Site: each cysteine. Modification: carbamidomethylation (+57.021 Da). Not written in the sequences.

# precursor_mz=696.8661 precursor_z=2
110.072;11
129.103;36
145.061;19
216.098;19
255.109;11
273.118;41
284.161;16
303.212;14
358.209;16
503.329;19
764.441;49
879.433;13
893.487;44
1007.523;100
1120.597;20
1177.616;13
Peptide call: SGAGINENFTVRK - 0.50; alternatively SGAGLNENFTVRK - 0.50
Leucine and isoleucine cannot be told apart here.
Precursor neutral mass: 1391.718 Da
Ion assignments under the best match: y1-H2O (129.103), b2 (145.061), b3 (216.098), b4-H2O (255.109), b4 (273.118), y2 (303.212), y4 (503.329), y6 (764.441), y7 (893.487), y8 (1007.523), y9 (1120.597), y10 (1177.616)

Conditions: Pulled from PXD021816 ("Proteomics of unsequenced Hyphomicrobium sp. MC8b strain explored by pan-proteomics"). Sample origin: Hyphomicrobium sp. MC8b. Sample conditions: strain: MC8b; material: cells; medium: mineral minimal medium; time: exponential phase; genome: PRJEB40967. The protease used was trypsin. Spectrometer: Q Exactive HF.